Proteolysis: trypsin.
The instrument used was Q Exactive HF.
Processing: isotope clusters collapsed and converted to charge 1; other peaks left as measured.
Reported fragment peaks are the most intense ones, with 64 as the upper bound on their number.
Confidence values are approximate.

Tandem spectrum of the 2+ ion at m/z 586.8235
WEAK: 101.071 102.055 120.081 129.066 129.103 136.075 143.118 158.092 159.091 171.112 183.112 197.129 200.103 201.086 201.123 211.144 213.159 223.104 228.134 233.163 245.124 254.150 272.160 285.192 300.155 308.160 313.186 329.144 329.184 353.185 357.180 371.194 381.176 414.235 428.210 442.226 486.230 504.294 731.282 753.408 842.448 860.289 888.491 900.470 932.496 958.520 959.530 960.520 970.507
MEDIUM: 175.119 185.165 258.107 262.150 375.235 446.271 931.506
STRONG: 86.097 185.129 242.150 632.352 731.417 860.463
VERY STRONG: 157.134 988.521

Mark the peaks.
157.134: a2, 988.521: y9, 632.352: y5, 86.097: L/I immonium, 731.417: y6, 860.463: y7, 242.150: b3, 185.129: b2, 446.271: y4, 262.150: y2, 258.107: internal GAE, 931.506: y8, 375.235: y3, 175.119: y1, 129.066: internal GA, 285.192: a4, 101.071: internal GA-CO, 171.112: internal LG, 357.180: internal GAEV, 201.123: internal IS, 201.086: internal AE, 313.186: b4, 143.118: internal LG-CO, 254.150: internal AIS-H2O, 102.055: E immonium, 442.226: b5, 158.092: y1-NH3, 159.091: W immonium, 371.194: internal LGAE, 842.448: y7-H2O, 245.124: y2-NH3, 970.507: y9-H2O, 272.160: internal AIS, 300.155: internal AEV, 183.112: internal IS-H2O, 414.235: a5

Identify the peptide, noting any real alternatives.
- ALGAEVWAISR (0.99)